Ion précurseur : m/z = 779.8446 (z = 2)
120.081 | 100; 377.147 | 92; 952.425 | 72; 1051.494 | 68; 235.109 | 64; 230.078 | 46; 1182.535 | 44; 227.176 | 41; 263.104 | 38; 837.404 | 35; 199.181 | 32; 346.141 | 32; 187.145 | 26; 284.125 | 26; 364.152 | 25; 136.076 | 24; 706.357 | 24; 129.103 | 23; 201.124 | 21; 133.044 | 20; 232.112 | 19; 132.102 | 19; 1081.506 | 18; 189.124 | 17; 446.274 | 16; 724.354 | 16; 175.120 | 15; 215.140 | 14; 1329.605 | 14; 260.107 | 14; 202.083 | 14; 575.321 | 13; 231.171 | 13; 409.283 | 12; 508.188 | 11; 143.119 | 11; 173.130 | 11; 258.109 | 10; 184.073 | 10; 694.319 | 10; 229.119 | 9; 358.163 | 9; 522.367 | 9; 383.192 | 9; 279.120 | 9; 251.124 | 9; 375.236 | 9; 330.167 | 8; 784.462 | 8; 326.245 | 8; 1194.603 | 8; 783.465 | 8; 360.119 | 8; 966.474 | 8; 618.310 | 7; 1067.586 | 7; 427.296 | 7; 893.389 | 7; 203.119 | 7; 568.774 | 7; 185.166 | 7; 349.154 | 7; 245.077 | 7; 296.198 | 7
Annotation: 120.081 = imm F; 377.147 = b3; 952.425 = y8; 1051.494 = y9; 235.109 = internal-DF-CO; 230.078 = b2; 1182.535 = y10; 263.104 = internal-DF; 837.404 = y7; 706.357 = y6; 201.124 = internal-SL; 446.274 = y4; 175.120 = y1; 1329.605 = y11; 202.083 = a2; 575.321 = y5; 508.188 = b4; 173.130 = internal-SL-CO; 375.236 = y3; 360.119 = b3-NH3; 349.154 = a3
Interpretation: NDFMVDMMEASLR - 99%
Chemical formula: C64H103N17O22S3
Mass error: +7.7 ppm
Explained intensity: 55%
Bond coverage: 10 of 12
Protein match: Translocon-associated protein subunit alpha (NEMVEDRAFT_v1g90748, A7RRI8)
Residues whose order the peaks leave open: N1-D2, S11-L12

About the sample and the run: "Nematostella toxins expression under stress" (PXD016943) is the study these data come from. Organism of origin: Nematostella vectensis. Conditions of this sample: material: whole polyps (3 females pooled); strain: North Carolina population; treatment: control (20 °C, normal conditions). Proteolytic enzyme: trypsin. MS instrument: Q Exactive | fragmentation: HCD.